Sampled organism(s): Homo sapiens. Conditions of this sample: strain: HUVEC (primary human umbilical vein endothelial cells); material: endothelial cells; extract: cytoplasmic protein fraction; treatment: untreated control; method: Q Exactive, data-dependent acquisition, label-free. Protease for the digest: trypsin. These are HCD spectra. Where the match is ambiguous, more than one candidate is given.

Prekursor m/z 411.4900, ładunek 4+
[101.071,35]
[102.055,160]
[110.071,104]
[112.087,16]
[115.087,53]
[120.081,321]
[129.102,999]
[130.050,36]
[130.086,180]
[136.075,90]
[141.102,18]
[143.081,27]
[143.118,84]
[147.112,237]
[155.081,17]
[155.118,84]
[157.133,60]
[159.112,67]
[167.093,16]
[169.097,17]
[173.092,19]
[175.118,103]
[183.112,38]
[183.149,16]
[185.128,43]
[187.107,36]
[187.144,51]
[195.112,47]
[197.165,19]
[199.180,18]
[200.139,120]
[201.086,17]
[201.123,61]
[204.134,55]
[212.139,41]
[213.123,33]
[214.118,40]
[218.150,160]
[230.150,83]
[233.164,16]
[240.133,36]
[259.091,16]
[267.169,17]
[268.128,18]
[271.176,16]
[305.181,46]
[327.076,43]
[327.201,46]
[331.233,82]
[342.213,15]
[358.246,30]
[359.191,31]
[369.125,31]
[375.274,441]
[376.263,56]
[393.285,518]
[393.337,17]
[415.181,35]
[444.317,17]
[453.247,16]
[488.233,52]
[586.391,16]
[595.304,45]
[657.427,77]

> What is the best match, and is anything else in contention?
TKEEVEAAKAAALLAK 99%

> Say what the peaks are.
102.055 = imm E, 129.102 = y1-18, 130.086 = y1-17, 147.112 = y1, 200.139 = y2-18, 201.123 = y2-17, 212.139 = b2-18, 213.123 = b2-17, 214.118 = int. AAA, 218.150 = y2, 230.150 = b2, 271.176 = int. AAK, 327.201 = int. AAAL, 331.233 = y3, 342.213 = int. AAKA, 359.191 = b3, 444.317 = y4, 488.233 = b4, 586.391 = y6, 657.427 = y7